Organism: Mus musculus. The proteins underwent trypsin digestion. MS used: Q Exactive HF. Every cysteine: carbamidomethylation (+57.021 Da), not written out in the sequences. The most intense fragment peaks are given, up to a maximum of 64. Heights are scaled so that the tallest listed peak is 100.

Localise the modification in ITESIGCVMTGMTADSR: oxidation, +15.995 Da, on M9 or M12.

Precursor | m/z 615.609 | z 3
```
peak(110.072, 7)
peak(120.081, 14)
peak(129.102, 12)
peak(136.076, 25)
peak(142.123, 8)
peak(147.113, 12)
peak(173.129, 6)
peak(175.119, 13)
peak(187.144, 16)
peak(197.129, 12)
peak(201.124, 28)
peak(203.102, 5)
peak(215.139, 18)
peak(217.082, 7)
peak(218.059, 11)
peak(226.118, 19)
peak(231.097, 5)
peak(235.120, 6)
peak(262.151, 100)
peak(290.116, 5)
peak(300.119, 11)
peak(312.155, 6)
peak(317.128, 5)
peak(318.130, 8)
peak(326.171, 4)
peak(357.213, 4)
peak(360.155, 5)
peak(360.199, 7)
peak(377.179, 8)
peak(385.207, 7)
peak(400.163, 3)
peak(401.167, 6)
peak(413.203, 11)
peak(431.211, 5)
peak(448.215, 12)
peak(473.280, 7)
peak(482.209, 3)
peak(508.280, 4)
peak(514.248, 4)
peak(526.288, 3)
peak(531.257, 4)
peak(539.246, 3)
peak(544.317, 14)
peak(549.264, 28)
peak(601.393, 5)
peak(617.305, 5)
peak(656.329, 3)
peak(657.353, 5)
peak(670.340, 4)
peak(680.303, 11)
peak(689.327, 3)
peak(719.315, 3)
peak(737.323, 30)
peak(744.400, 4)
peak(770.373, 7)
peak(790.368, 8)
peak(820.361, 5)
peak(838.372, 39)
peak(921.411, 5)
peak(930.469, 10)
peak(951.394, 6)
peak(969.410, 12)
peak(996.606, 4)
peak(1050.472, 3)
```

y6 at 680.303, y7 at 737.323 and y8 at 838.372: consistent with M9, not with M12. Modified at M9: ITESIGCVM(ox)TGMTADSR.

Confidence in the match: confident, 99%
Explained peaks: 175.119 = y1, 262.151 = y2, 377.179 = y3, 448.215 = y4, 549.264 = y5, 680.303 = y6, 737.323 = y7, 838.372 = y8, 215.139 = b2, 431.211 = b4, 360.155 = y3-17, 531.257 = y5-18, 719.315 = y7-18, 820.361 = y8-18, 921.411 = y9-64, 197.129 = b2-18, 326.171 = b3-18, 413.203 = b4-18, 526.288 = b5-18, 187.144 = a2, 173.129 = internal SI-28, 201.124 = internal SI, 203.102 = internal TE-28, 217.082 = internal ES, 218.059 = internal GC, 231.097 = internal TE, 290.116 = internal TGM, 300.119 = internal TES-18, 317.128 = internal GCV, 318.130 = internal TES